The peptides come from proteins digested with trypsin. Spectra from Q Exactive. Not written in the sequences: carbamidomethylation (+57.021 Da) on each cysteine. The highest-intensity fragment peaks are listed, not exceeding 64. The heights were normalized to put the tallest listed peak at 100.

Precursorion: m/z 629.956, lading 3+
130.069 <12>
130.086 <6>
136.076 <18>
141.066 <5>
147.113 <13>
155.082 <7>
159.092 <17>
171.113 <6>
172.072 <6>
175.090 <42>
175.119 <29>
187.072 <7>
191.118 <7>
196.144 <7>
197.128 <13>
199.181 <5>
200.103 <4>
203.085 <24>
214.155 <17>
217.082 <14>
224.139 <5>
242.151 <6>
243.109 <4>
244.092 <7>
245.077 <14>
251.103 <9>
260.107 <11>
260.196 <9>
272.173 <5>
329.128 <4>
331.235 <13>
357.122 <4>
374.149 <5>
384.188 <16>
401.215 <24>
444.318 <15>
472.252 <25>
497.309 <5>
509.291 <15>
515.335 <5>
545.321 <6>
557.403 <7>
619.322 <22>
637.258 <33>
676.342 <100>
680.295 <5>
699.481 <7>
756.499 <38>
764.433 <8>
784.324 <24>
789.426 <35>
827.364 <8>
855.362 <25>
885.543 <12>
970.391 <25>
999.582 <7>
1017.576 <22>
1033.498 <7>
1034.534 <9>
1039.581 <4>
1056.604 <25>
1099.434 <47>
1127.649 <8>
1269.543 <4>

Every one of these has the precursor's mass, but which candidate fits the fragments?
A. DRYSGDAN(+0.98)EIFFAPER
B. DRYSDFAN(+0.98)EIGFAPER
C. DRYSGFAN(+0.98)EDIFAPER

B, that is, DRYSDFAN(+0.98)EIGFAPER. Matched b and y ions: 5 for A, 13 for B and 5 for C.

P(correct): 99%
Peak labels:
* 136.08 = imm Y
* 171.11 = int(IG)
* 175.12 = y_1
* 187.07 = int(AN(+0.98))
* 217.08 = int(N(+0.98)E-CO)
* 245.08 = int(N(+0.98)E)
* 251.10 = int(YS)
* 384.19 = y_3-NH3
* 401.22 = y_3
* 472.25 = y_4
* 619.32 = y_5
* 637.26 = b_5
* 676.34 = y_6
* 784.32 = b_6
* 789.43 = y_7
* 827.36 = a_7
* 855.36 = b_7
* 970.39 = b_8
* 1033.50 = y_9
* 1099.43 = b_9
* 1269.54 = b_11